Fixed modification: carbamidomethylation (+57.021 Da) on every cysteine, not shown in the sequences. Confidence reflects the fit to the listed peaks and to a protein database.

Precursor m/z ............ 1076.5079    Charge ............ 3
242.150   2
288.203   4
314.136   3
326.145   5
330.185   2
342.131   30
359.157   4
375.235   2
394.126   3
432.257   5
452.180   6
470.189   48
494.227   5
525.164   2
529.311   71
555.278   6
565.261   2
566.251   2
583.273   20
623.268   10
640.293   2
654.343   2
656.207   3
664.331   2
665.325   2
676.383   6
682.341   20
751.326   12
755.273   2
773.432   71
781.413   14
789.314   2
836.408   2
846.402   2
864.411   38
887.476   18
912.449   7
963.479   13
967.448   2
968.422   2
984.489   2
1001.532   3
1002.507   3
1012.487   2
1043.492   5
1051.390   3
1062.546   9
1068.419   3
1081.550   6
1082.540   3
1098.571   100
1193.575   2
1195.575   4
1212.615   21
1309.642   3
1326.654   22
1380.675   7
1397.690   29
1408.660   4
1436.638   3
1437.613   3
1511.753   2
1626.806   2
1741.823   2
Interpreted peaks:
* 242.150 = QI internal
* 288.203 = y(2)
* 326.145 = NNP internal
* 330.185 = VVM internal
* 342.131 = PDE internal
* 375.235 = y(3)
* 394.126 = YDD internal
* 432.257 = y(4)
* 470.189 = PDEQ internal
* 494.227 = b(5)
* 525.164 = MYDD internal
* 529.311 = y(5)
* 583.273 = PDEQI internal
* 623.268 = b(6)
* 676.383 = y(6)
* 682.341 = PDEQIV internal
* 751.326 = b(7)
* 773.432 = y(7)
* 846.402 = b(8)-H2O
* 864.411 = b(8)
* 887.476 = y(8)
* 963.479 = b(9)
* 984.489 = y(9)-NH3
* 1062.546 = b(10)
* 1081.550 = y(10)-NH3
* 1098.571 = y(10)
* 1212.615 = y(11)
* 1309.642 = y(12)-NH3
* 1326.654 = y(12)
* 1380.675 = y(13)-NH3
* 1397.690 = y(13)
Suggested sequence: (pyro)-QGIPDEQIVVMMYDDIANNPNNPFPGSIR, firm
Calculated monoisotopic mass: 3226.5063 Da | Precursor error: -1.4 ppm | Bonds covered: 17 of 28 | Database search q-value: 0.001 | Neutral mass: 3226.502 Da | Residues the ladder does not order: Q1-D5, M11-I16, P20-N21, I28-R29

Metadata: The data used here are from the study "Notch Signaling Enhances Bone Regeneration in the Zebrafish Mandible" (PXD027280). The biological material was derived from Danio rerio. Protein cleavage by trypsin. Data were collected on Q Exactive HF. Charge deconvolution was applied to those fragments whose charge was readable.